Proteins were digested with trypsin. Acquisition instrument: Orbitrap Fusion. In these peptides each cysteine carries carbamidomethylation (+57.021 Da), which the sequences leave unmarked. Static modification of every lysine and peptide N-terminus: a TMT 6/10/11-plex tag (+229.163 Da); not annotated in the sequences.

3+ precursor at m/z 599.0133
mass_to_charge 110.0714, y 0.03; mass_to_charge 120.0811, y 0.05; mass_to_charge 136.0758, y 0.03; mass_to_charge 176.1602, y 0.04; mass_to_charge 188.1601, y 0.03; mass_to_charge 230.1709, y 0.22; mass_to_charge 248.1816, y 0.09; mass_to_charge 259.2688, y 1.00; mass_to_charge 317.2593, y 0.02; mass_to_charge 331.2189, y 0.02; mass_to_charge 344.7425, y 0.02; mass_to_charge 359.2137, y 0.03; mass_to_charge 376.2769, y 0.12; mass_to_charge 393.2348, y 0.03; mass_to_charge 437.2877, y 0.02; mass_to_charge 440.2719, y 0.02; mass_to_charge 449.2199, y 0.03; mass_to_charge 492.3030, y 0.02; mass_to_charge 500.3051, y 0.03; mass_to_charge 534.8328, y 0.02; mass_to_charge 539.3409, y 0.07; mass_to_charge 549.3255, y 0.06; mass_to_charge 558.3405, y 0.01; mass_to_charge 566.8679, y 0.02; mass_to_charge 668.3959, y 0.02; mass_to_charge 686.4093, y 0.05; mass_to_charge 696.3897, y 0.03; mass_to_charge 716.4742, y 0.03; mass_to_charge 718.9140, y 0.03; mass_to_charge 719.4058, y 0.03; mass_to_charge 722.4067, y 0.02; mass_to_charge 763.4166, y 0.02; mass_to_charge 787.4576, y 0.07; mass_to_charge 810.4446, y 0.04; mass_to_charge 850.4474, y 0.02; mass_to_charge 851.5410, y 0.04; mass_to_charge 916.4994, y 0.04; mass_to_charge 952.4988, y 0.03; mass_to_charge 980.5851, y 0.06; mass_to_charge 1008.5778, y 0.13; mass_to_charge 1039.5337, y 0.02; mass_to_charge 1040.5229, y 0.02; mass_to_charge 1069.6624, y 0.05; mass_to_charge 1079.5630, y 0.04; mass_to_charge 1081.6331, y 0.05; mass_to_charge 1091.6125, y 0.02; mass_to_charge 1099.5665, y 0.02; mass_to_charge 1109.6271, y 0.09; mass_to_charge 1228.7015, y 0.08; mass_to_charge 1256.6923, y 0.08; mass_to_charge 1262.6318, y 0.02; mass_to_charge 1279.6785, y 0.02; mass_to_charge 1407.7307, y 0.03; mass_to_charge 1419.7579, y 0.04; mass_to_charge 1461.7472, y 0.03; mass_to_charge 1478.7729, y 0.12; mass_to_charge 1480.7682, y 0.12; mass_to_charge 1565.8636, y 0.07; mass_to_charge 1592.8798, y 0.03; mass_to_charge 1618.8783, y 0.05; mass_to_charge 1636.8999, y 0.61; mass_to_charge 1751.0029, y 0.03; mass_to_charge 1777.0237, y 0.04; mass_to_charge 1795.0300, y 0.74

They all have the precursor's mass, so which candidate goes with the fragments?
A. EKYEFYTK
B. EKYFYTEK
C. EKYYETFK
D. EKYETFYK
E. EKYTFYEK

Answer: D
Match counts for b and y ions: 10 for A, 8 for B, 8 for C, 14 for D and 9 for E.

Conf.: 99%
Peaks accounted for:
  1795.0300 parent
  230.1709 intact tag
  1008.5778 b4
  376.2769 y1
  1109.6271 b5
  1256.6923 b6
  1228.7015 a6
  787.4576 y4
  539.3409 y2
  980.5851 a4
  120.0811 imm F
  1081.6331 a5
  686.4093 y3
  1079.5630 y6
  851.5410 a3
  1419.7579 b7
  916.4994 y5
  359.2137 b1
  716.4742 b2
  136.0758 imm Y
  718.9140 y7++
  1091.6125 b5-H2O
  331.2189 a1
  668.3959 y3-H2O
  440.2719 b3++